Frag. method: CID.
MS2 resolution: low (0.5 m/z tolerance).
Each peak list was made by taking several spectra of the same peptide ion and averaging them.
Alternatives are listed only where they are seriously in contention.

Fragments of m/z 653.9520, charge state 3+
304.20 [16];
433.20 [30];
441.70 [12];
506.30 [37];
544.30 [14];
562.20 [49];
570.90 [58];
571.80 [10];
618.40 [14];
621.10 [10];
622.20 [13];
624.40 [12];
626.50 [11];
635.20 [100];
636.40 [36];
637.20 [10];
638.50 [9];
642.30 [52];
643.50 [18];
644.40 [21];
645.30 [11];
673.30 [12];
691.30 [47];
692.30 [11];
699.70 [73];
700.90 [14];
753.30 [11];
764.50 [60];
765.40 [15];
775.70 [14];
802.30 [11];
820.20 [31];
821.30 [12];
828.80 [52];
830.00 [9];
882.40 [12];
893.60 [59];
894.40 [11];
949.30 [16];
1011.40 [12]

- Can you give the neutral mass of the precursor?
  1958.834 Da, which is the difference m/z − 1.00728 multiplied by 3.

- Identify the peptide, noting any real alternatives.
  * RLPEQEEEEEEEEER (confidence 99%)

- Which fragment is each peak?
  - y2, 304.20
- y3, 433.20
- b7(2+), 441.70
- b8(2+), 506.30
- y4, 562.20
- b9(2+), 570.90
- b5, 624.40
- b10(2+), 635.20
- y5-H2O, 673.30
- y5, 691.30
- y5 isotope, 692.30
- b11(2+), 699.70
- b6, 753.30
- b12(2+), 764.50
- y6-H2O, 802.30
- y6, 820.20
- y6 isotope, 821.30
- b13(2+), 828.80
- b7, 882.40
- b14(2+), 893.60
- y7, 949.30
- b8, 1011.40

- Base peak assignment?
  For m/z 635.20, the assignment is b10(2+): the first 10 residues (RLPEQEEEEE), charge 2+.

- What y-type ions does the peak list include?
  y2, y3, y4, y5, y6 and y7.

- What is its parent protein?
  Protein phosphatase 1F (Ppm1f, Q9WVR7), residues 96 to 110.